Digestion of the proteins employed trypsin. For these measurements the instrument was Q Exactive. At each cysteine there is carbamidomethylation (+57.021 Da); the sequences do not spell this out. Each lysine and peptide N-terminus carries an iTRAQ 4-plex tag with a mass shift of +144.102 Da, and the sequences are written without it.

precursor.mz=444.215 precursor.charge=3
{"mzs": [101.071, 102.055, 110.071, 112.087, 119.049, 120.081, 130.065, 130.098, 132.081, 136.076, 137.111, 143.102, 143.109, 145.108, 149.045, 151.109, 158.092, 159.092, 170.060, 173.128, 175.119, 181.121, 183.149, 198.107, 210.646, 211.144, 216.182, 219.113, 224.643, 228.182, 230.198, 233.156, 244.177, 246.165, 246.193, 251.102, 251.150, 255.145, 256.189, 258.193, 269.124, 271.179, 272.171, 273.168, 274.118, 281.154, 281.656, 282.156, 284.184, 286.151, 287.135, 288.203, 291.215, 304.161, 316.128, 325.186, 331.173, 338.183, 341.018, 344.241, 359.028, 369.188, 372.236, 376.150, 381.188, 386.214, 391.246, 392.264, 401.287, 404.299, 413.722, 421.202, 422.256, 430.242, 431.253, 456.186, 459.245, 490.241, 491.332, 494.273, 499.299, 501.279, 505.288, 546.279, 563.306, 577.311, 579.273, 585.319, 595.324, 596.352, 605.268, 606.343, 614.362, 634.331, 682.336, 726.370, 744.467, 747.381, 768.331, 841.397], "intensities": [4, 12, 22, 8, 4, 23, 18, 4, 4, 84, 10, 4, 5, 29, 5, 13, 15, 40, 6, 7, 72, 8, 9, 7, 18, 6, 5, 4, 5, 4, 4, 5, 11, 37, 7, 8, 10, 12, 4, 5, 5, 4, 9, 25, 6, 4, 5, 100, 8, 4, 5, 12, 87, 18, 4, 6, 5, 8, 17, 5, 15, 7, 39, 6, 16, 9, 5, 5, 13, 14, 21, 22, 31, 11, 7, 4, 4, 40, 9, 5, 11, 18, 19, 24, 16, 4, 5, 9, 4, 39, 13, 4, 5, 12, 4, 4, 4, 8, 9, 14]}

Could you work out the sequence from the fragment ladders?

The precursor's neutral mass is 1329.623 Da, given m/z 444.215 and charge 3+.

y ladder, starting at 19.018 for water plus a proton, read from the C-terminus:
y1 175.119: +156.101 = R
y2 304.161: +129.042 = E
y3 490.241: +186.080 = W
y4 605.268: +115.027 = D
y5 768.331: +163.063 = Y
Last y -> MH+ (whole peptide): 562.30 = an unassigned stretch

Start at 1.007 (a proton) and follow the b series from the N-terminus:
b ion 563.306: +562.299 = an unassigned stretch
b ion 726.370: +163.064 = Y
b ion 841.397: +115.027 = D
Whole peptide (MH+, less water) minus the last b ion: 471.22 = an unassigned stretch

Together the steps give [gap 562.299]YDWER, with each open stretch written as its mass.

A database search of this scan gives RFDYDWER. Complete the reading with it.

- (+144.10)-RFD: calculated 562.299, observed 562.299
Its calculated mass is 1329.622 Da, and the precursor gives 1329.623.

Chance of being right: 0.99
Identified fragments: 175.119 = y1 +R; 304.161 = y2 +E; 490.241 = y3 +W; 605.268 = y4 +D; 768.331 = y5 +Y; 151.109 = b1 2+ +R; 224.643 = b2 2+ +F; 563.306 = b3 +D; 282.156 = b3 2+; 726.370 = b4 +Y; 841.397 = b5 +D; 421.202 = b5 2+; 158.092 = y1-NH3; 286.151 = y2-H2O; 287.135 = y2-NH3; 431.253 = b2-NH3; 546.279 = b3-NH3; 102.055 = imm E; 112.087 = imm R-NH3; 120.081 = imm F; 136.076 = imm Y; 159.092 = imm W; 145.108 = cleaved tag